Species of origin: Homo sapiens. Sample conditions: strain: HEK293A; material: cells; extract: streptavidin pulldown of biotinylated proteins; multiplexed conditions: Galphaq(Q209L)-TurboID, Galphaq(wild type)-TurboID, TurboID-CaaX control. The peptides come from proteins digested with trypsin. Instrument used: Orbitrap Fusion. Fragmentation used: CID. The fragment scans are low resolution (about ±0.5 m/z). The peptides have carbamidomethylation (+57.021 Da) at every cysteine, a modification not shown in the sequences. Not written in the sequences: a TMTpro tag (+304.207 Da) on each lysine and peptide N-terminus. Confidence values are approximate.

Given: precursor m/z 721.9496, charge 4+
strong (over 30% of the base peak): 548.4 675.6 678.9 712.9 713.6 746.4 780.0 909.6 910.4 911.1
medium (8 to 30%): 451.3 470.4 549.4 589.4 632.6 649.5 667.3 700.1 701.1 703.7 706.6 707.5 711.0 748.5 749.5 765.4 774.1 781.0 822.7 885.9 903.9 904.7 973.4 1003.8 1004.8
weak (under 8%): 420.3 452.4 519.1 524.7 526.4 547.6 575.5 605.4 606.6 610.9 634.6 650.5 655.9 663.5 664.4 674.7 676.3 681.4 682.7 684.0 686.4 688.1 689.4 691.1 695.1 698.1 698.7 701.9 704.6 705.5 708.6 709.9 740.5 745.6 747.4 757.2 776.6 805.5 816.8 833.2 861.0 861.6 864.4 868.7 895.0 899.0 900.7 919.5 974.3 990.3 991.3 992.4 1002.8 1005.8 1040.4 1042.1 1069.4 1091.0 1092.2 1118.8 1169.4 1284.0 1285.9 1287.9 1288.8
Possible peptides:
#1 DSKPIALKEEIVTPK [firm]
PTMs: only the fixed ones; Molecular formula: C107[13C]28H230N22[15N]8O36; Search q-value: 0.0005; Protein match: Cyclin-dependent kinase 12 (CDK12, Q9NYV4); Species: Homo sapiens; Stretches of unproven order: S2-K3, P4-L7, K8-E10
Fragment ions: 451.3 y1, 548.4 y2, 649.5 y3, 748.5 y4, 861.6 y5, 822.7 y14+++, 420.3 b1, 470.4 b3++, 667.3 b7++, 675.6 b10+++, 713.6 b11+++, 746.4 b12+++, 780.0 b13+++, 1003.8 b10-H2O++, 632.6 b9+++ or y3-NH3, 973.4 y12++ or y6-NH3, 452.4 y1 M+1, 549.4 y2 M+1, 650.5 y3 M+1